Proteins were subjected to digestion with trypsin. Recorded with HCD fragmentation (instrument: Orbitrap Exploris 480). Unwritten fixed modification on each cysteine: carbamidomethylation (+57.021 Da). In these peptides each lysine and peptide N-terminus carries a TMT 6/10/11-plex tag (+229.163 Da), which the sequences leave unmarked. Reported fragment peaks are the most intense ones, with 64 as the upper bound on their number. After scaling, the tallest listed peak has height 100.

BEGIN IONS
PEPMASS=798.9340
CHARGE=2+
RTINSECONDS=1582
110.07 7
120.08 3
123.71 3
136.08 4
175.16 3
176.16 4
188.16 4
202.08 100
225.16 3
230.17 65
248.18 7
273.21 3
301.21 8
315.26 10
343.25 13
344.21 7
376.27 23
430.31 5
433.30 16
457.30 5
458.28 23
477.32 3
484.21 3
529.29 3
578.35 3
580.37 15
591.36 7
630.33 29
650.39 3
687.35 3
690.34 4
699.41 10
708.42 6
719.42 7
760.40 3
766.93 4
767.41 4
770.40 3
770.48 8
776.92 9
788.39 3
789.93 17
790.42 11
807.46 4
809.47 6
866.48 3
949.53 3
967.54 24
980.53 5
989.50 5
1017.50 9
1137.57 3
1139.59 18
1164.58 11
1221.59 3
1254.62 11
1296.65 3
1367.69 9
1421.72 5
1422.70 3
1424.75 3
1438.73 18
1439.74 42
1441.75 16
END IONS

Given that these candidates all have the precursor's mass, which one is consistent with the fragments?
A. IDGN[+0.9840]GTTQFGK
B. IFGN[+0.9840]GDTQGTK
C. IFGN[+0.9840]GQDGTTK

A, which is IDGN[+0.9840]GTTQFGK.

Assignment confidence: 99%
Annotation: 230.17 intact tag, 630.33 b4, 967.54 y7, 376.27 y1, 458.28 b2, 1139.59 y9, 789.93 prec-H2O++, 433.30 y2, 580.37 y3, 343.25 b1, 1164.58 b9, 1254.62 y10, 790.42 prec-NH3++, 315.26 a1, 1017.50 b8, 809.47 y5, 708.42 y4, 989.50 a8, 687.35 b5, 1221.59 b10, 120.08 immonium F, 760.40 a6, 949.53 y7-H2O, 788.39 b6